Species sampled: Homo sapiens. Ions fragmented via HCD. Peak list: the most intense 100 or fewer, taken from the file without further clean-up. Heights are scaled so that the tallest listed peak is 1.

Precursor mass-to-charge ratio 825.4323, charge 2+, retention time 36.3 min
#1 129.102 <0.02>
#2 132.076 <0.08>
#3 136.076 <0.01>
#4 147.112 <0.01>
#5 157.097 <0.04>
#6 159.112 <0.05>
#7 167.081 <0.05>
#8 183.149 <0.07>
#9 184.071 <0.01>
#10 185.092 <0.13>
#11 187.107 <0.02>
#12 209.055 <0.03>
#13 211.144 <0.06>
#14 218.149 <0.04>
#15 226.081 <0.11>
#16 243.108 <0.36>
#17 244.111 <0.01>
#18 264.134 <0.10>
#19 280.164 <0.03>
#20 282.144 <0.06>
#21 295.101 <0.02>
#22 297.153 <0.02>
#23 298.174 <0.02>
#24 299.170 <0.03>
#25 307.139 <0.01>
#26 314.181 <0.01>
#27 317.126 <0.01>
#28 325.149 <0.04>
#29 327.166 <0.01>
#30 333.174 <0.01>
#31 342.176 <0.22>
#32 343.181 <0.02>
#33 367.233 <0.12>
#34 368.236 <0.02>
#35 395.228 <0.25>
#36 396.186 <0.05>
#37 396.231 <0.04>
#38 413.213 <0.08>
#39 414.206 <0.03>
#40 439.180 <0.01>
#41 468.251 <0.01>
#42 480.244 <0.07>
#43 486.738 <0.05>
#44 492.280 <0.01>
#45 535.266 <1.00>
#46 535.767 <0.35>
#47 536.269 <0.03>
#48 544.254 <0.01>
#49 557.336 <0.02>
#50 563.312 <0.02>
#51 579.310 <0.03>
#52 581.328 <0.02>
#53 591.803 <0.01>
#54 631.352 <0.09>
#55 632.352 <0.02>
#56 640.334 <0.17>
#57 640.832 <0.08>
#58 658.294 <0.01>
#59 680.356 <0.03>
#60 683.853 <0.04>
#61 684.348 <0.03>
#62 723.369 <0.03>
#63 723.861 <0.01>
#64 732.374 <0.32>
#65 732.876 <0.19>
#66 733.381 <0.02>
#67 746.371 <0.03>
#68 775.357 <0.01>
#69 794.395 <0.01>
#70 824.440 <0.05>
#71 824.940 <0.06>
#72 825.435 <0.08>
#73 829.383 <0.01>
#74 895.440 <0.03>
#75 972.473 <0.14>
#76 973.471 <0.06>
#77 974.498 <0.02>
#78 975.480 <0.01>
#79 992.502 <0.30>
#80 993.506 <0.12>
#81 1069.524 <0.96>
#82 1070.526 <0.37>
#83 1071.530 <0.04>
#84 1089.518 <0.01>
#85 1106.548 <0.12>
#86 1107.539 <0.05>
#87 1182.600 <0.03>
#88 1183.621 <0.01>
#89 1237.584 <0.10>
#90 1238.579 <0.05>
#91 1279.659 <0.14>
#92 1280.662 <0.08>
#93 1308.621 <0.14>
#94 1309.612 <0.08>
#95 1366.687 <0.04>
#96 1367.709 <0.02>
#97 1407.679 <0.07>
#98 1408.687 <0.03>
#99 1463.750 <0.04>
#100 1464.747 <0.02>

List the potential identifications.
1. SVPSPLPPEDAGTGGLR	90%

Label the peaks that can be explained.
157.097 [int(PS-28)]; 159.112 [a2]; 167.081 [int(PS-18)]; 183.149 [int(PL-28)]; 185.092 [int(PS)]; 187.107 [b2]; 211.144 [int(PL)]; 264.134 [int(PSP-18)]; 280.164 [int(SPL-18)]; 282.144 [int(PSP)]; 298.174 [int(SPL)]; 395.228 [int(PSPL)]; 396.231 [int(PSPL) M+1]; 439.180 [int(PPED)]; 468.251 [b5]; 486.738 [y10^2]; 492.280 [int(PSPLP)]; 535.266 [y11^2]; 535.767 [y11^2 M+1]; 536.269 [y11^2 M+2]; 563.312 [b6-18]; 581.328 [b6]; 591.803 [y12^2]; 631.352 [y7]; 632.352 [y7 M+1]; 640.334 [y13^2]; 640.832 [y13^2 M+1]; 683.853 [y14^2]; 684.348 [y14^2 M+1]; 723.369 [y15-18^2]; 723.861 [y15-17^2]; 732.374 [y15^2]; 732.876 [y15^2 M+1]; 733.381 [y15^2 M+2]; 746.371 [y8]; 972.473 [y10]; 973.471 [y10 M+1]; 1069.524 [y11]; 1070.526 [y11 M+1]; 1071.530 [y11 M+2]; 1182.600 [y12]; 1279.659 [y13]; 1280.662 [y13 M+1]; 1366.687 [y14]; 1463.750 [y15]; 1464.747 [y15 M+1]

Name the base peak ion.
It is y11^2 at m/z 535.266: the last 11 residues (PPEDAGTGGLR), charge 2+.